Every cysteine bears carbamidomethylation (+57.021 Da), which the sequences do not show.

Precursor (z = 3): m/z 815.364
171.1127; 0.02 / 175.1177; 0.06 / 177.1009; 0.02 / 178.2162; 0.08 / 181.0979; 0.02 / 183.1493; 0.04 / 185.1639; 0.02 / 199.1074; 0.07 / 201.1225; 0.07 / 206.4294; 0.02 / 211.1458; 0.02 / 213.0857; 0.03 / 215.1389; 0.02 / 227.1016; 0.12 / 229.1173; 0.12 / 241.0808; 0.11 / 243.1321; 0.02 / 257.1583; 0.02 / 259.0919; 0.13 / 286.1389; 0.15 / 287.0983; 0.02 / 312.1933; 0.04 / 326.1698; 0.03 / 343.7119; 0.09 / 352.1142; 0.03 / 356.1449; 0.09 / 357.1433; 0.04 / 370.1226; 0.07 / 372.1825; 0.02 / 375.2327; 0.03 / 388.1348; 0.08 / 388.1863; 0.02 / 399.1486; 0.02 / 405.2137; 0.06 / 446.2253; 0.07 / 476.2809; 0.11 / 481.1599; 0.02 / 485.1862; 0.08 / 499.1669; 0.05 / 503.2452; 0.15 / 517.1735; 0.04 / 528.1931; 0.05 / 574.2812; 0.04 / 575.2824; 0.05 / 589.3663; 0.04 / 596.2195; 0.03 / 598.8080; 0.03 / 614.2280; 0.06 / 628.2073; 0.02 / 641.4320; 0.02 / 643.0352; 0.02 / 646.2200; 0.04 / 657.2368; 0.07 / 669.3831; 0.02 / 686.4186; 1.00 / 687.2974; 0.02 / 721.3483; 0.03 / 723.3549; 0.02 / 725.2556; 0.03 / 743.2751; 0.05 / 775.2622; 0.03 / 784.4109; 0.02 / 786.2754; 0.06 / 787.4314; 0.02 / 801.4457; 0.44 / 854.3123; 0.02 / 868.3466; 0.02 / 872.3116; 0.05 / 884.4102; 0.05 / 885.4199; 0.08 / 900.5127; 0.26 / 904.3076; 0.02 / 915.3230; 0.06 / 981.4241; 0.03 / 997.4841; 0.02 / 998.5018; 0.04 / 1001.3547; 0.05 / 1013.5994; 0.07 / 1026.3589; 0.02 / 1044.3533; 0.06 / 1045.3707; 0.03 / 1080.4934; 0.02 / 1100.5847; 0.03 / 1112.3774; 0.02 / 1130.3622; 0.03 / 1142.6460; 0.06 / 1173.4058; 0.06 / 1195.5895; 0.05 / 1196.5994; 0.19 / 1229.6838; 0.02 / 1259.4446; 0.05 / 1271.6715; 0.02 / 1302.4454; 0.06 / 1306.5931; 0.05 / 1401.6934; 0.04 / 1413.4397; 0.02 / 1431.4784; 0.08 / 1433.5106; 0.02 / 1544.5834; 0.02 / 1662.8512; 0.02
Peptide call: GDPEEEEEEEEELVDPLTTVR
Confidence: confident, 99%
PTMs: none; Elemental formula: C101H158N24O46; Theoretical neutral mass: 2443.0762 Da; Explained intensity: 65%; Backbone bonds with an ion: 16 of 20; Measured neutral mass: 2443.070 Da; Termini: one end was not made by the enzyme
Peak identities: y1 (175.1177), PL-CO internal (183.1493), PE-CO internal (199.1074), TV internal (201.1225), PL internal (211.1458), DP internal (213.0857), LT internal (215.1389), PE internal (227.1016), EE-H2O internal (241.0808), EL internal (243.1321), y2-NH3 (257.1583), EE internal (259.0919), PLT internal (312.1933), DPL internal (326.1698), y6^2 (343.7119), PEE internal (356.1449), EEE-H2O internal (370.1226), y3 (375.2327), EEE internal (388.1348), b4 (399.1486), y4 (476.2809), PEEE internal (485.1862), EEEE internal (517.1735), b5 (528.1931), y5 (589.3663), PEEEE internal (614.2280), b6 (657.2368), y6-NH3 (669.3831), y6 (686.4186), PEEEEE internal (743.2751), y7-NH3 (784.4109), b7 (786.2754), y7 (801.4457), y15-H2O^2 (885.4199), y8 (900.5127), b8 (915.3230), y9 (1013.5994), b9-H2O (1026.3589), b9 (1044.3533), y10 (1142.6460), b10 (1173.4058), y11 (1271.6715), b11 (1302.4454), b12 (1431.4784), b13 (1544.5834)

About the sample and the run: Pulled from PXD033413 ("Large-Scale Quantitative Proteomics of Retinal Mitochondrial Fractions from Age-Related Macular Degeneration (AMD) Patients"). Species: Homo sapiens. Recorded for this sample: material: retinal pigment epithelium, organelle-enriched fraction; clinical group: no AMD (Minnesota Grading System stage 1). The proteins underwent trypsin digestion. The spectra were recorded on Orbitrap Fusion Lumos.